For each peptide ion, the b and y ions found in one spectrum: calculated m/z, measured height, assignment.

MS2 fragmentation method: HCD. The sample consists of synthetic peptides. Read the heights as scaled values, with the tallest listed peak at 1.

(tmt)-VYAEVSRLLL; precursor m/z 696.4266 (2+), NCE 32
132.102 / 0.030 "y1"
245.186 / 0.160 "y2"
329.239 / 1.000 "b1"
358.270 / 0.020 "y3"
492.302 / 0.250 "b2"
514.371 / 0.030 "y4"
517.795 / 0.640 "b7++"
563.339 / 0.160 "b3"
574.337 / 0.280 "b8++"
601.403 / 0.070 "y5"
630.879 / 0.690 "b9++"
692.382 / 0.430 "b4"
700.472 / 0.250 "y6"
791.450 / 0.240 "b5"
829.514 / 0.080 "y7"
878.482 / 0.060 "b6"
900.551 / 0.160 "y8"
1034.583 / 0.010 "b7"
1063.615 / 0.450 "y9"

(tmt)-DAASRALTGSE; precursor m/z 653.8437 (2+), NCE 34
148.060 / 0.310 "y1"
235.092 / 0.430 "y2"
292.114 / 0.140 "y3"
345.197 / 0.800 "b1"
365.706 / 0.460 "b5++"
393.162 / 0.180 "y4"
401.224 / 0.150 "b6++"
416.234 / 0.230 "b2"
457.766 / 0.260 "b7++"
487.271 / 0.290 "b3"
506.246 / 0.040 "y5"
508.290 / 0.190 "b8++"
536.801 / 0.190 "b9++"
574.303 / 0.160 "b4"
580.317 / 0.490 "b10++"
730.405 / 0.090 "b5"
820.416 / 0.150 "y8"
891.453 / 0.230 "y9"
962.490 / 1.000 "y10"

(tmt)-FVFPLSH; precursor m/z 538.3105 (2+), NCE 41
156.077 / 0.960 "y1"
243.109 / 0.350 "y2"
356.193 / 0.010 "y3"
377.239 / 0.520 "b1"
453.246 / 0.050 "y4"
476.307 / 0.850 "b2"
623.375 / 1.000 "b3"
720.428 / 0.070 "b4"
833.512 / 0.070 "b5"
920.544 / 0.010 "b6"

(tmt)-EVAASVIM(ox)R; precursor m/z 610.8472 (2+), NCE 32
175.119 / 0.950 "y1"
359.213 / 1.000 "b1"
458.281 / 0.500 "b2"
529.318 / 0.400 "b3"
600.355 / 0.500 "b4"
687.387 / 0.800 "b5"
692.376 / 0.050 "y6"
763.413 / 0.150 "y7"
786.456 / 0.900 "b6"
862.482 / 0.150 "y8"
899.540 / 0.550 "b7"
1046.575 / 0.100 "b8"

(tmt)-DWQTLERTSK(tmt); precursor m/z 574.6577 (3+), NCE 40
345.197 / 1.000 "b1"
360.732 / 0.366 "y4++"
376.276 / 0.394 "y1"
425.253 / 0.056 "y5++"
463.308 / 0.662 "y2"
481.795 / 0.070 "y6++"
531.276 / 0.465 "b2"
564.355 / 0.859 "y3"
579.809 / 0.169 "b7++"
596.348 / 0.113 "y8++"
630.333 / 0.056 "b8++"
659.335 / 0.747 "b3"
673.849 / 0.085 "b9++"
689.388 / 0.986 "y9++"
720.457 / 0.070 "y4"
760.383 / 0.704 "b4"
849.499 / 0.042 "y5"
873.467 / 0.239 "b5"
962.583 / 0.028 "y6"
1002.509 / 0.239 "b6"
1063.631 / 0.070 "y7"
1158.610 / 0.014 "b7"
1191.689 / 0.014 "y8"
1346.690 / 0.014 "b9"

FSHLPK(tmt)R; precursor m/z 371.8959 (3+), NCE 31
175.119 / 0.160 "y1"
235.108 / 0.040 "b2"
315.218 / 0.570 "y3++"
371.760 / 0.640 "y4++"
440.290 / 0.550 "y5++"
483.806 / 1.000 "y6++"
629.430 / 0.100 "y3"
742.514 / 0.030 "y4"

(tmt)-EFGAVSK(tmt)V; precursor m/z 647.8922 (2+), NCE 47
359.213 / 1.000 "b1"
475.344 / 0.160 "y2"
506.281 / 0.310 "b2"
562.376 / 0.450 "y3"
563.303 / 0.620 "b3"
634.340 / 0.840 "b4"
661.445 / 0.120 "y4"
732.482 / 0.050 "y5"
733.408 / 0.260 "b5"
789.503 / 0.110 "y6"
820.440 / 0.110 "b6"
936.572 / 0.070 "y7"

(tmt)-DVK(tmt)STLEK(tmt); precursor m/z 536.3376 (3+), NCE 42
345.197 / 1.000 "b1"
376.276 / 0.920 "y1"
401.265 / 0.180 "b3++"
444.266 / 0.270 "b2"
444.781 / 0.130 "b4++"
495.305 / 0.250 "b5++"
505.318 / 0.380 "y2"
551.847 / 0.100 "b6++"
582.374 / 0.200 "y6++"
616.369 / 0.330 "b7++"
618.402 / 0.250 "y3"
631.908 / 0.450 "y7++"
719.450 / 0.170 "y4"
806.482 / 0.400 "y5"

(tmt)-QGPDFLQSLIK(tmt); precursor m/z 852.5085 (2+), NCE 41
358.229 / 0.700 "b1"
376.276 / 0.790 "y1"
415.250 / 0.300 "b2"
489.360 / 0.350 "y2"
512.303 / 0.010 "b3"
602.444 / 0.190 "y3"
627.330 / 1.000 "b4"
689.476 / 0.320 "y4"
774.398 / 0.430 "b5"
817.534 / 0.180 "y5"
887.482 / 0.290 "b6"
930.619 / 0.090 "y6"
1015.541 / 0.210 "b7"
1077.687 / 0.130 "y7"
1102.573 / 0.170 "b8"
1192.714 / 0.020 "y8"
1215.657 / 0.080 "b9"
1289.767 / 0.040 "y9"
1328.741 / 0.050 "b10"
1346.788 / 0.100 "y10"

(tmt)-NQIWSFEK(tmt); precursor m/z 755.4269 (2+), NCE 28
344.213 / 0.390 "b1"
376.276 / 0.600 "y1"
472.272 / 0.610 "b2"
505.318 / 0.240 "y2"
585.356 / 1.000 "b3"
652.387 / 0.270 "y3"
739.419 / 0.670 "y4"
771.435 / 0.450 "b4"
858.467 / 0.160 "b5"
925.498 / 0.880 "y5"
1005.536 / 0.090 "b6"
1038.582 / 0.240 "y6"
1134.578 / 0.230 "b7"
1166.641 / 0.140 "y7"

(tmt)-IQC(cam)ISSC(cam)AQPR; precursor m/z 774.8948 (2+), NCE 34
175.119 / 0.150 "y1"
272.172 / 0.450 "y2"
343.254 / 1.000 "b1"
400.230 / 0.090 "y3"
471.313 / 0.460 "b2"
631.344 / 0.340 "b3"
718.330 / 0.130 "y6"
744.428 / 0.360 "b4"
805.362 / 0.340 "y7"
831.460 / 0.190 "b5"
918.446 / 0.270 "y8"
1078.477 / 0.350 "y9"
1149.559 / 0.140 "b8"
1206.535 / 0.480 "y10"
1277.618 / 0.170 "b9"
1374.671 / 0.030 "b10"